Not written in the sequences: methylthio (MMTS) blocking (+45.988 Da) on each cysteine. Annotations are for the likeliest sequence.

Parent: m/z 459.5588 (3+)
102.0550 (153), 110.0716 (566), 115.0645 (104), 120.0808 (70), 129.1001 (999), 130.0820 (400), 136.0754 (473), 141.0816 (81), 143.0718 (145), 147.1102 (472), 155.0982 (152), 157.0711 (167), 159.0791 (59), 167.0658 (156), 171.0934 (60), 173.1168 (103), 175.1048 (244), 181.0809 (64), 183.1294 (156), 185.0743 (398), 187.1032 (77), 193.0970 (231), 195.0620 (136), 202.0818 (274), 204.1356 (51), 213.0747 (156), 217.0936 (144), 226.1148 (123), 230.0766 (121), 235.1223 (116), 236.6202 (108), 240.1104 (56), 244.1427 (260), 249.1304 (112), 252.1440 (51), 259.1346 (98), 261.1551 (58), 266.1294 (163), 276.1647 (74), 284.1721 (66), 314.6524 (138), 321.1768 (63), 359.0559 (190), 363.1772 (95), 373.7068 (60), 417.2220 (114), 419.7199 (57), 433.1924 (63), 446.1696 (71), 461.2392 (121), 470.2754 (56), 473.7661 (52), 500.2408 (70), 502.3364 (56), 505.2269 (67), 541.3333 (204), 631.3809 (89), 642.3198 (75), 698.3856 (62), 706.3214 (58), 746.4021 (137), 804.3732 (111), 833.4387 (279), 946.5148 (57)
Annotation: 147.1102: y1+ +K; 502.3364: y4+ +NLK; 631.3809: y5+ +E; 746.4021: y6+ +D; 373.7068: y6++; 833.4387: y7+ +S; 417.2220: y7++; 946.5148: y8+ +L; 473.7661: y8++; 230.0766: b2+ +DN; 202.0818: a2+; 102.0550: Imm-E
Possible peptides:
#1 DNSNLSDENLKK	confident
Modifications: none; Formula: C55H93N17O24; Calculated mass: 1375.6579 Da; Share of listed intensity explained: 19%; Cleavages seen: 7 of 11; Protein: Tol-Pal system protein TolB (tolB, Q9PJ14); Location: 38-49; Protein's organism: Campylobacter jejuni; Order taken from the database: D1-N2, S3-N4, N9-K11

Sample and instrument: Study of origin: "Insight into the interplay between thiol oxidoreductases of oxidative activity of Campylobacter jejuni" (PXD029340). Sampled organism(s): Campylobacter jejuni subsp. jejuni 81116. The sample: strain: 81116; genome: CP000814; material: cells; extract: periplasmic proteins (osmotic shock, TCA precipitation); medium: BHI with 5% fetal bovine serum; time: 16-18 h; setting: microaerobic, 37 °C. The proteins were cleaved with trypsin. MS instrument: Q Exactive.